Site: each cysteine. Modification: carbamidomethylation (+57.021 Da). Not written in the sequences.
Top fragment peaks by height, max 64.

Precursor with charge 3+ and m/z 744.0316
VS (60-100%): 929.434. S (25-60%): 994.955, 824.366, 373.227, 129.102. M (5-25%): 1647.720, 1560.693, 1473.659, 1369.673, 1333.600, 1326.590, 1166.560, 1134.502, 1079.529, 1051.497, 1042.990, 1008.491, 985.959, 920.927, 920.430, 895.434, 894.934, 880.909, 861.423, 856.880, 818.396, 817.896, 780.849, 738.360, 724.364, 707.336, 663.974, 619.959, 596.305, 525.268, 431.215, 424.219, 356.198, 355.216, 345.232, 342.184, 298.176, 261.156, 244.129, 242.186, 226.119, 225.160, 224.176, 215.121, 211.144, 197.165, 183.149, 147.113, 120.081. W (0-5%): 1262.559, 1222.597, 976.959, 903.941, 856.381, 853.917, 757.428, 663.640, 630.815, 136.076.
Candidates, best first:
1. KLMPLSSFCSAFHQATYNK (99%)
Error: +0.8 ppm
Explained intensity: 90%
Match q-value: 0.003
Source protein: DNA (cytosine-5)-methyltransferase 3A (DNMT3A, Q9Y6K1)
Cleavage: one end was not made by the enzyme
Order taken from the database: none
Explained peaks:
120.081 F immonium
129.102 y1-H2O
136.076 Y immonium
147.113 y1
183.149 internal PL-CO
211.144 internal PL
224.176 b2-H2O
225.160 b2-NH3
242.186 b2
244.129 y2-NH3
261.156 y2
298.176 internal PLS
342.184 internal LMP
345.232 a3
355.216 b3-H2O
356.198 b3-NH3
373.227 b3
424.219 y3
431.215 y7++
525.268 y4
596.305 y5
619.959 y16+++
663.640 y17+++
663.974 y17+++ isotope
707.336 y6-NH3
724.364 y6
738.360 prec-NH3+++
757.428 b7
780.849 y13++
817.896 b14++
818.396 b14++ isotope
824.366 y14++
861.423 y7
880.909 y15++
894.934 b16-H2O++
895.434 b16-H2O++ isotope
903.941 b16++
920.430 y16-H2O++
920.927 y16-NH3++
929.434 y16++
976.959 b17-NH3++
994.955 y17++
1008.491 y8
1042.990 y18-NH3++
1051.497 y18++
1079.529 y9
1166.560 y10
1222.597 b11
1326.590 y11
1369.673 b12
1473.659 y12
1560.693 y13
1647.720 y14

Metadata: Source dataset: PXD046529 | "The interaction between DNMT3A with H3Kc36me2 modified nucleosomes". Taxonomy: Homo sapiens. DNMT3A1(1-427):H3Kc36me2 nucleosome complex cross-linked with EDC/sulfo-NHS, high-MW SDS-PAGE bands excised, trypsin digested, StageTip desalted; EASY-Spray 50 cm C18 nanoLC, Orbitrap Fusion Lumos, DDA, HCD, high/high acquisition. Sample details: material: recombinant DNMT3A1 (1-427) in complex with H3Kc36me2 nucleosomes; treatment: EDC/sulfo-NHS cross-linking; extract: gel bands above DNMT3A1 1-427, tryptic digest. Digested with trypsin. Mass spectrometer used: Orbitrap Fusion Lumos.